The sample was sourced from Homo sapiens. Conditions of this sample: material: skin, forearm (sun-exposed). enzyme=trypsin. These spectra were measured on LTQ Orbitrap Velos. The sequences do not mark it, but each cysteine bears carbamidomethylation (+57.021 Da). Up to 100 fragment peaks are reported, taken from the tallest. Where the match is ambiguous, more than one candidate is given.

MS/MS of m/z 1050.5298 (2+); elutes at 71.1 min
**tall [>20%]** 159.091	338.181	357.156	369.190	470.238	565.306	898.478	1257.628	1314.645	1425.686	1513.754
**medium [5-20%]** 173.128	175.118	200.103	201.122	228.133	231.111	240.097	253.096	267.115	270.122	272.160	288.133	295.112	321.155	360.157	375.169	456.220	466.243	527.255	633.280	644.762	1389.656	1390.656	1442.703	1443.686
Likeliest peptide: LSWTVAQGPFDSFVVQYR - almost certain, 99%
Mods: none; Elemental formula: C99H142N24O27; Theoretical neutral mass: 2099.0476 Da; Explained intensity: 78%; Bonds covered: 10 of 17; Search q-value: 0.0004; Protein: Tenascin-X (TNXB, P22105); Species: Homo sapiens; Observed mass: 2099.045 Da; Order not shown by the fragments: L1-S2, W3-V5, P9-D11, S12-V14
Ions assigned: immonium W 159.091 | a2 173.128 | y1 175.118 | AQ internal 200.103 | b2 201.122 | VQ internal 228.133 | WT-18 internal 270.122 | TVA internal 272.160 | WT internal 288.133 | y2-17 321.155 | y2 338.181 | PFD internal 360.157 | b3-18 369.190 | y3 466.243 | b4-18 470.238 | y4 565.306 | y7 898.478 | y10 1257.628 | y11 1314.645 | y12-17 1425.686 | y12 1442.703 | y13 1513.754